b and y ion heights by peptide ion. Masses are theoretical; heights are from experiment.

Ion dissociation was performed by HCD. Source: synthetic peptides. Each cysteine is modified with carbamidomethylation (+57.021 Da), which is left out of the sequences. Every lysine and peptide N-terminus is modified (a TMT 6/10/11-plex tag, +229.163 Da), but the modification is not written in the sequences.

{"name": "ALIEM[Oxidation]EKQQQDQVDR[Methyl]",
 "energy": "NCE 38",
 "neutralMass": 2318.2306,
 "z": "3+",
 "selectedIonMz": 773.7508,
 "msms": [[189.135, 100, "y1"], [301.207, 38, "b1"], [304.162, 6, "y2"], [403.230, 5, "y3"], [414.291, 46, "b2"], [527.375, 24, "b3"], [531.289, 58, "y4"], [645.381, 9, "b7(2+)"], [646.315, 6, "y5"], [656.418, 24, "b4"], [694.378, 13, "y9(2+)"], [709.410, 6, "b8(2+)"], [758.899, 10, "y10(2+)"], [773.439, 25, "b9(2+)"], [894.982, 9, "b11(2+)"], [902.433, 10, "y7"], [1030.491, 6, "y8"]]}

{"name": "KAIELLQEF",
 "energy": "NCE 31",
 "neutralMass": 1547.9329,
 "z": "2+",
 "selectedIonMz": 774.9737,
 "msms": [[166.086, 8, "y1"], [295.129, 2, "y2"], [423.187, 4, "y3"], [450.800, 31, "b4(2+)"], [507.342, 58, "b5(2+)"], [536.271, 1, "y4"], [563.884, 71, "b6(2+)"], [587.428, 5, "b1"], [627.913, 100, "b7(2+)"], [658.465, 4, "b2"], [692.434, 86, "b8(2+)"], [771.549, 6, "b3"], [900.592, 16, "b4"], [1013.676, 20, "b5"], [1126.760, 24, "b6"], [1254.819, 7, "b7"]]}

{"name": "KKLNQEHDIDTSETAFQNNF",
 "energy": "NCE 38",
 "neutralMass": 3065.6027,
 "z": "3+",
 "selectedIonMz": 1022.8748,
 "msms": [[166.086, 4, "y1"], [280.129, 5, "y2"], [394.172, 4, "y3"], [522.231, 3, "y4"], [529.389, 2, "b3(2+)"], [586.410, 8, "b4(2+)"], [587.428, 7, "b1"], [650.439, 7, "b5(2+)"], [714.961, 30, "b6(2+)"], [783.490, 28, "b7(2+)"], [841.004, 100, "b8(2+)"], [897.546, 18, "b9(2+)"], [944.686, 4, "b2"], [955.059, 69, "b10(2+)"], [1005.583, 9, "b11(2+)"], [1049.099, 5, "b12(2+)"], [1113.620, 23, "b13(2+)"], [1164.144, 9, "b14(2+)"], [1171.813, 3, "b4"], [1199.663, 8, "b15(2+)"], [1428.914, 4, "b6"]]}

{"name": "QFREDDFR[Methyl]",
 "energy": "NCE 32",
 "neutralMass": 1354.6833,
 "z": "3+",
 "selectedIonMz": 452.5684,
 "msms": [[120.081, 10, "immonium F"], [189.135, 10, "y1"], [331.203, 5, "b3(2+)"], [336.203, 33, "y2"], [358.229, 13, "b1"], [395.724, 1, "b4(2+)"], [451.230, 12, "y3"], [453.238, 100, "b5(2+)"], [499.738, 3, "y7(2+)"], [505.297, 8, "b2"], [510.751, 42, "b6(2+)"], [566.257, 7, "y4"], [584.285, 3, "b7(2+)"], [695.299, 7, "y5"]]}

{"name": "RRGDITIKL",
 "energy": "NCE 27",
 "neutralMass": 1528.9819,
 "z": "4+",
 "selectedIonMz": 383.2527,
 "msms": [[132.102, 15, "y1"], [238.812, 32, "b4(3+)"], [271.690, 5, "b2(2+)"], [276.506, 3, "b5(3+)"], [310.189, 26, "b6(3+)"], [347.884, 7, "b7(3+)"], [357.714, 17, "b4(2+)"], [414.256, 6, "b5(2+)"], [464.780, 32, "b6(2+)"], [466.970, 100, "b8(3+)"], [489.360, 53, "y2"], [521.322, 5, "b7(2+)"], [602.444, 4, "y3"], [816.576, 2, "y5"]]}